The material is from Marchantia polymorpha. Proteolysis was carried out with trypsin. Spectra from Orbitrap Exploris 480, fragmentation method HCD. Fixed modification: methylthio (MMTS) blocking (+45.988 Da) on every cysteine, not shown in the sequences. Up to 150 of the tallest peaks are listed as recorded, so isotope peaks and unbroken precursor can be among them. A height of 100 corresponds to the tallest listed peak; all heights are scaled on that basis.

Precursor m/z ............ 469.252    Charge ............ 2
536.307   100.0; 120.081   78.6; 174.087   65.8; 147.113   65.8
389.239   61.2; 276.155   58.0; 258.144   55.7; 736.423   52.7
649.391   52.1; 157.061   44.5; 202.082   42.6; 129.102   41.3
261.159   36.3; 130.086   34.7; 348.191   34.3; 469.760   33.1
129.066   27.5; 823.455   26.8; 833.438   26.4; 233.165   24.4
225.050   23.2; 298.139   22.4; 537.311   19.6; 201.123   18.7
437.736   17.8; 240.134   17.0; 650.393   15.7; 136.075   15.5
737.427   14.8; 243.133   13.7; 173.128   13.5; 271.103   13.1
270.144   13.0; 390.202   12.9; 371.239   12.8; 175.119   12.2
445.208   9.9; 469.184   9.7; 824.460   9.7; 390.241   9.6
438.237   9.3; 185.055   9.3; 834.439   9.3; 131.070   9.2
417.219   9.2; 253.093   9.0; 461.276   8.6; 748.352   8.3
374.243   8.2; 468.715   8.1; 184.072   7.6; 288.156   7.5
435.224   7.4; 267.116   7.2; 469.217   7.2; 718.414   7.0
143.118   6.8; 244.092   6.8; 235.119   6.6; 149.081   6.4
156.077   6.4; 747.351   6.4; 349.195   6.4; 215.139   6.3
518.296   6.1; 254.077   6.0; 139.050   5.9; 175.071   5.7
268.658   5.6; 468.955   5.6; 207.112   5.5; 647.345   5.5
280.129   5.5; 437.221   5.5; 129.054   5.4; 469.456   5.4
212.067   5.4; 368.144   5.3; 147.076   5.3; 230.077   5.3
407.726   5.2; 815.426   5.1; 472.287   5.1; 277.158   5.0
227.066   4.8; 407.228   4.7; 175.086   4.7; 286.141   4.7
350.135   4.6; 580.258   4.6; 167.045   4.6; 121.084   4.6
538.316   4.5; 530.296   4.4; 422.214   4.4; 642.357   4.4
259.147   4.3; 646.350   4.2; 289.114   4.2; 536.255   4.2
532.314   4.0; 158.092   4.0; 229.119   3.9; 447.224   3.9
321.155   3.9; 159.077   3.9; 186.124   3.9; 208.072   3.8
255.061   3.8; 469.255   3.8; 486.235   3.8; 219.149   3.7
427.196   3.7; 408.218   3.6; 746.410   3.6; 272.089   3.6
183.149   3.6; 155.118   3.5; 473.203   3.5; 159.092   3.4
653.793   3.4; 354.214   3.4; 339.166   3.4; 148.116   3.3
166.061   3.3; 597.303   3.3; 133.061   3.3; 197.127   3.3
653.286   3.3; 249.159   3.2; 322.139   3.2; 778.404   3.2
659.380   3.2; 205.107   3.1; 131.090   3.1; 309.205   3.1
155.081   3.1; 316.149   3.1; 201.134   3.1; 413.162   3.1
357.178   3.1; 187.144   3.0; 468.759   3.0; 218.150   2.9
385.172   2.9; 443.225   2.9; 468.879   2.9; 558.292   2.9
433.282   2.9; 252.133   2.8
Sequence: NSSLFLEK, probability 0.99
Elemental formula: C42H68N10O14; Calculated mass: 936.4916 Da; Backbone bonds with an ion: 7 of 7; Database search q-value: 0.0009
Fragment assignments: 147.113 -> y1, 276.155 -> y2, 389.239 -> y3, 536.307 -> y4, 268.658 -> y4++, 649.391 -> y5, 736.423 -> y6, 823.455 -> y7, 202.082 -> b2, 289.114 -> b3, 129.102 -> y1-H2O, 130.086 -> y1-NH3, 258.144 -> y2-H2O, 518.296 -> y4-H2O, 718.414 -> y6-H2O, 184.072 -> b2-H2O, 185.055 -> b2-NH3, 271.103 -> b3-H2O, 272.089 -> b3-NH3, 385.172 -> b4-NH3, 174.087 -> a2, 469.255 -> precursor++, 147.076 -> internal SS-CO, 157.061 -> internal SS-H2O, 173.128 -> internal SL-CO, 175.071 -> internal SS, 201.123 -> internal SL, 215.139 -> internal LE-CO, 233.165 -> internal LF-CO, 243.133 -> internal LE, 261.159 -> internal LF, 270.144 -> internal SSL-H2O, 288.156 -> internal SSL, 348.191 -> internal SLF, 374.243 -> internal LFL, 390.202 -> internal FLE, 435.224 -> internal SSLF, 461.276 -> internal SLFL, 120.081 -> imm(F), 121.084 -> imm(F) M+1, 131.090 -> y1-NH3 M+1, 148.116 -> y1 M+1, 259.147 -> y2-H2O M+1, 277.158 -> y2 M+1, 349.195 -> internal SLF M+1, 390.241 -> y3 M+1, 537.311 -> y4 M+1, 538.316 -> y4 M+2, 650.393 -> y5 M+1, 737.427 -> y6 M+1, 824.460 -> y7 M+1